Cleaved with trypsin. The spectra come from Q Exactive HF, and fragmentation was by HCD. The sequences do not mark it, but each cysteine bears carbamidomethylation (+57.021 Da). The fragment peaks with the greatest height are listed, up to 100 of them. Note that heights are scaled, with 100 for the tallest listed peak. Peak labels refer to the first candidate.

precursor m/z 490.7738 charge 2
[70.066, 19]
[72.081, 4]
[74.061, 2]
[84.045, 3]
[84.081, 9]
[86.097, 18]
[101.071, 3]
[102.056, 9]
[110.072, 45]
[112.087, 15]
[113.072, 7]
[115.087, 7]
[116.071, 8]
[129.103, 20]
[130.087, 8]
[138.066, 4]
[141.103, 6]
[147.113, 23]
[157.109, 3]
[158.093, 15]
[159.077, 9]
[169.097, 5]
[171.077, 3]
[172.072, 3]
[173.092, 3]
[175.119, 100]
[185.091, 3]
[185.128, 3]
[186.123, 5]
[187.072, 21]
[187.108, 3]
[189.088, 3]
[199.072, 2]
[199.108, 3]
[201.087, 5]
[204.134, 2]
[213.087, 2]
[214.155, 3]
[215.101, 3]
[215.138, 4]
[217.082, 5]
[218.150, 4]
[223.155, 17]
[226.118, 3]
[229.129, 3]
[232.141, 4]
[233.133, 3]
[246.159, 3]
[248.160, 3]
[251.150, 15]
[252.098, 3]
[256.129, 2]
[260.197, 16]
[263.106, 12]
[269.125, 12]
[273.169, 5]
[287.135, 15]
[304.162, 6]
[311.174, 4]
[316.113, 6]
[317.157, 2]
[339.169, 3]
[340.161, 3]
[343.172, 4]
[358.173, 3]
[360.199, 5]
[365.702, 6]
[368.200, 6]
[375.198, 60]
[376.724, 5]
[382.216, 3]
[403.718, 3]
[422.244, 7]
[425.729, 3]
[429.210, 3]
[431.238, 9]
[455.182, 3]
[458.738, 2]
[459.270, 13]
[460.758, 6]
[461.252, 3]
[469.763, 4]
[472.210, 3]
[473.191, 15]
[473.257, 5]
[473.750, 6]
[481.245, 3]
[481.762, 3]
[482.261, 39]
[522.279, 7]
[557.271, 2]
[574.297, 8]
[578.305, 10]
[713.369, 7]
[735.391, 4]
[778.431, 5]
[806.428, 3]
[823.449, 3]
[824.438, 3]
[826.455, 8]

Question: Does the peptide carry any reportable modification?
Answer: No, there is none to report.

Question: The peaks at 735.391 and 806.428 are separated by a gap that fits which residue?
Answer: Gap 71.037: alanine (A), residue mass 71.037.

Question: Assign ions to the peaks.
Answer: 175.119 is y1 +R; 246.159 is y2 +A; 360.199 is y3 +N; 459.270 is y4 +V; 574.297 is y5 +D; 365.702 is y6^2 +R; 422.244 is y7^2 +L; 251.150 is b2 +HL; 522.279 is b4 +RD; 311.174 is b5^2 +V; 735.391 is b6 +N; 368.200 is b6^2; 806.428 is b7 +A; 403.718 is b7^2; 157.109 is y1-18; 158.093 is y1-17; 229.129 is y2-17; 343.172 is y3-17; 557.271 is y5-17; 713.369 is y6-17; 826.455 is y7-17; 223.155 is a2; 778.431 is a7; 482.261 is precursor-17^2; 187.108 is internal-DV-28; 215.101 is internal-DV; 72.081 is Imm-V; 86.097 is Imm-L/I; 110.072 is Imm-H; 112.087 is Imm-R-17

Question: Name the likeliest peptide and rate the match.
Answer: HLRDVNAR
Chance of being right: 99%